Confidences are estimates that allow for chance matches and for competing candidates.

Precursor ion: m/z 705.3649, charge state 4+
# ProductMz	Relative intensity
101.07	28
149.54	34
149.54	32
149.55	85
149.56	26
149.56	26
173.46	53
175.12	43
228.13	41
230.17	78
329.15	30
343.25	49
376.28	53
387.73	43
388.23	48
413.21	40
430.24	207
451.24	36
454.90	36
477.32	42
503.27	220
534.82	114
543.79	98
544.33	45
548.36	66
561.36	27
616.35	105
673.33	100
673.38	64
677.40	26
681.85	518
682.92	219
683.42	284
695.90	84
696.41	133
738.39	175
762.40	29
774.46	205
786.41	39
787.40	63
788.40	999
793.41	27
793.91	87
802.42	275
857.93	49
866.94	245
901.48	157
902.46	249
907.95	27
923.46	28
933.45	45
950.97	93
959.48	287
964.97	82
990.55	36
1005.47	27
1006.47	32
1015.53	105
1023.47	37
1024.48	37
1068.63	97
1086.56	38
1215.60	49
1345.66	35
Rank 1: [TMT6plex]-TGDLGDINAEQLPGREHLNEPGTR - confident
Chemical formula: C115[13C]4H193N36[15N]O42; Theoretical neutral mass: 2817.4208 Da; Precursor error: +3.4 ppm; Intensity explained: 66%; Backbone bonds with an ion: 15 of 23; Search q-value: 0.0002; Protein match: Phospholipase A-2-activating protein (PLAA, Q9Y263); Observed mass: 2817.430 Da; Stretches of unproven order: T1-D3, P13-E16, N19-E20, P21-T23
Labelled peaks:
| m/z | ion |
|---|---|
| 101.07 | Q immonium |
| 175.12 | y1 |
| 228.13 | internal IN |
| 230.17 | tag ion |
| 329.15 | internal AEQ |
| 413.21 | y4-NH3 |
| 430.24 | y4 |
| 454.90 | y12+++ |
| 503.27 | b3 |
| 616.35 | b4 |
| 673.33 | y6 |
| 673.38 | b5 |
| 681.85 | y12++ |
| 738.39 | y13++ |
| 786.41 | y7 |
| 788.40 | b6 |
| 793.41 | y14-H2O++ |
| 793.91 | y14-NH3++ |
| 802.42 | y14++ |
| 857.93 | y15-H2O++ |
| 866.94 | y15++ |
| 901.48 | b7 |
| 902.46 | y16++ |
| 923.46 | y8 |
| 950.97 | y17-NH3++ |
| 959.48 | y17++ |
| 1015.53 | b8 |
| 1086.56 | b9 |
| 1215.60 | b10 |
| 1345.66 | y12-NH3 |

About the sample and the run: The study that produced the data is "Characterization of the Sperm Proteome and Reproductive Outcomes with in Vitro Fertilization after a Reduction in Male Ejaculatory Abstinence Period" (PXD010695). Organism(s): Homo sapiens. Sample conditions: material: sperm from semen; clinical group: normal. Enzyme used for proteolysis: trypsin. Run on Orbitrap Fusion, fragmented with HCD.